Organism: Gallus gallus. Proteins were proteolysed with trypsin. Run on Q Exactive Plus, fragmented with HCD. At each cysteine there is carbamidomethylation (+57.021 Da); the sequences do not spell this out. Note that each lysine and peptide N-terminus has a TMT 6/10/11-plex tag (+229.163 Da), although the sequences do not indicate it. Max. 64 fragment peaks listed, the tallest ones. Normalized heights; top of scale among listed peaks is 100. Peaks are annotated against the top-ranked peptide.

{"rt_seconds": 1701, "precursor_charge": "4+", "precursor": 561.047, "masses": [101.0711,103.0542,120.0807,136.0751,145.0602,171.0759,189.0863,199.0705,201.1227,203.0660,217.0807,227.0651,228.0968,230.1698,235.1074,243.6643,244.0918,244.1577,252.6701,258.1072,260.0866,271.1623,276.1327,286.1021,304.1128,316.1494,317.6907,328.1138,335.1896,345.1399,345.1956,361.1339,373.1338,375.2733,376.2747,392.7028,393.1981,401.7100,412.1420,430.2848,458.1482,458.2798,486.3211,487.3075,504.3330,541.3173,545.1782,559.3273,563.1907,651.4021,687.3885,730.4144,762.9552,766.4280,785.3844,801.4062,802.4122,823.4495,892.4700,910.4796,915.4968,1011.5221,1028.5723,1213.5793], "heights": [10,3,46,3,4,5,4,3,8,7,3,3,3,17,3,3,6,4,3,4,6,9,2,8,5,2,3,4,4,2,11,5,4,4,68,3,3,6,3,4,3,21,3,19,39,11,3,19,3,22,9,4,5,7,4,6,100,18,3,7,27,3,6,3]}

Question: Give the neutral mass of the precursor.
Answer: Evaluating 4 × (m/z − 1.00728) gives 2240.159 Da.

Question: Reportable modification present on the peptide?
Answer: None to report.

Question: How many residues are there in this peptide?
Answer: The peptide is 16 residues long.

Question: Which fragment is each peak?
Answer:
ion	m/z
imm(Q)	101.0711
imm(F)	120.0807
int. SG	145.0602
int. TS-H2O	171.0759
int. TS	189.0863
int. DT-H2O	199.0705
int. IS	201.1227
int. SD	203.0660
int. DT	217.0807
intact tag	230.1698
int. QD	244.0918
y2-NH3^2	244.1577
y2^2	252.6701
int. SGD	260.0866
int. FQ	276.1327
int. SDT-H2O	286.1021
int. SDT	304.1128
int. ISD	316.1494
y3-NH3^2	317.6907
int. TQD	345.1399
b1	345.1956
int. DTSG	361.1339
y1	376.2747
a2	430.2848
b2	458.2798
y2-H2O	486.3211
y2-NH3	487.3075
y2	504.3330
b3-H2O	541.3173
b3	559.3273
y3	651.4021
b4	687.3885
y4	766.4280
b5-NH3	785.3844
b5	802.4122
y5	823.4495
y6-H2O	892.4700
y6	910.4796
b6	915.4968
y7	1011.5221
b7	1028.5723
y9	1213.5793

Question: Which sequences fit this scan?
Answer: DLTQDIISDTSGDFQK [99%]

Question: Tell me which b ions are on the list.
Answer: b1, b2, b3, b4, b5, b6 and b7.

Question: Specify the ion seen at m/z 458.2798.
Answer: The peak at m/z 458.2798 is b2: the first 2 residues (DL), charge 1+.

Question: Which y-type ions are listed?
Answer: y1, y2, y3, y4, y5, y6, y7 and y9.

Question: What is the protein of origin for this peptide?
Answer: Annexin (Q6QAZ9), residues 158 to 173.